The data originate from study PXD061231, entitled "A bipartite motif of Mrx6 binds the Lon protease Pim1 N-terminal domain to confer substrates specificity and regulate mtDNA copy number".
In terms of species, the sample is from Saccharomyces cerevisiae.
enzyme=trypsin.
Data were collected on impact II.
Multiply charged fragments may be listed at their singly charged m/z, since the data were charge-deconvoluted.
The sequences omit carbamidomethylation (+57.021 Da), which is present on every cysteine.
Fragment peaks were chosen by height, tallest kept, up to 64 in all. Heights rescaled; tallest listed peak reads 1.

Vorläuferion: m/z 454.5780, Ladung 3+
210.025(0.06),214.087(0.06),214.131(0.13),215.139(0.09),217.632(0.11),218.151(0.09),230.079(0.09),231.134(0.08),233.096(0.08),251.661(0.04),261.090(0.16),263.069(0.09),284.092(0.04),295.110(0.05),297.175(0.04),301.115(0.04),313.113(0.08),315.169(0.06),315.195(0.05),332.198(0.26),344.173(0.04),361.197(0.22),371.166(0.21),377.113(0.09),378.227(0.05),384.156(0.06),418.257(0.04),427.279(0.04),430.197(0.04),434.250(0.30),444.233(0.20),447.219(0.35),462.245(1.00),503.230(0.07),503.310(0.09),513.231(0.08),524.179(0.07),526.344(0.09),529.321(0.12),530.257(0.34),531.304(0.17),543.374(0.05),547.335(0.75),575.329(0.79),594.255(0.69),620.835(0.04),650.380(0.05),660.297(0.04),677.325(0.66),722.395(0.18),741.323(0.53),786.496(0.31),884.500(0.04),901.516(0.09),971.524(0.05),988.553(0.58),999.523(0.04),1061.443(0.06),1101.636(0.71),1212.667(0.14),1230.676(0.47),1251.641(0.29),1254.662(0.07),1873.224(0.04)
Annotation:
* 543.374 = y4
* 786.496 = y7 +GSV
* 901.516 = y8 +D
* 988.553 = y9 +S
* 1101.636 = y10 +L
* 1230.676 = y11 +E
* 261.090 = b2 +ME
* 427.279 = y3-17
* 526.344 = y4-17
* 884.500 = y8-17
* 971.524 = y9-17
* 1212.667 = y11-18
* 233.096 = a2
Proposed peptide: MELSDGSVVIRR (near certain)
Modifications: none; Formula: C56H100N18O19S; Precursor error: -0.8 ppm; Share of listed intensity explained: 23%; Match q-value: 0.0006; Residues whose order the peaks leave open: G6-V8, V9-R12